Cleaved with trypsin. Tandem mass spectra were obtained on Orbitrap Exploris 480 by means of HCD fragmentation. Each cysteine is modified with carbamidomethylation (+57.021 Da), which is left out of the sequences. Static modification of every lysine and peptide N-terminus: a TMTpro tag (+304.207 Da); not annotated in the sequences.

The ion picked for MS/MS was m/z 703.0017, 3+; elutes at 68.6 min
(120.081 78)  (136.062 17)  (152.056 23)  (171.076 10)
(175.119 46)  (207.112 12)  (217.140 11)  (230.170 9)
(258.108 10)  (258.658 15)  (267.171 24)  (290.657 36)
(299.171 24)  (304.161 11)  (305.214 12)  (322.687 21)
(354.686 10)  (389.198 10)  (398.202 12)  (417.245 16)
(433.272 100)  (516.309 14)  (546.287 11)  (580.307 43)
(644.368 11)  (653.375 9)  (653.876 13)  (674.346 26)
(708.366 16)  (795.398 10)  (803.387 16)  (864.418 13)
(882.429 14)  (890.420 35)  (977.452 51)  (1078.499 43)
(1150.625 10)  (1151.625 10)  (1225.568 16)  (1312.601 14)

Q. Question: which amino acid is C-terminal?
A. Arginine (R)

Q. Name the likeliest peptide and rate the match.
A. QM[+15.9949]QSSFTSSEQELER
Match probability: 0.99
Next best: -

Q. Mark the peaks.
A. 120.081 -> immonium F | 175.119 -> y1 | 258.108 -> internal EQ | 304.161 -> y2 | 305.214 -> tag ion | 417.245 -> y3 | 433.272 -> b1 | 516.309 -> b2-CH4SO | 546.287 -> y4 | 580.307 -> b2 | 644.368 -> b3-CH4SO | 674.346 -> y5 | 708.366 -> b3 | 795.398 -> b4 | 803.387 -> y6 | 864.418 -> b5-H2O | 882.429 -> b5 | 890.420 -> y7 | 977.452 -> y8 | 1078.499 -> y9 | 1225.568 -> y10 | 1312.601 -> y11

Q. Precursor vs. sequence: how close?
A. The calculated m/z is 703.0026, so the error is -1.3 ppm.

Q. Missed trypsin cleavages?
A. No missed sites.

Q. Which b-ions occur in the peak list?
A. b1, b2, b3, b4 and b5.

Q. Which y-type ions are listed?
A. y1, y2, y3, y4, y5, y6, y7, y8, y9, y10 and y11.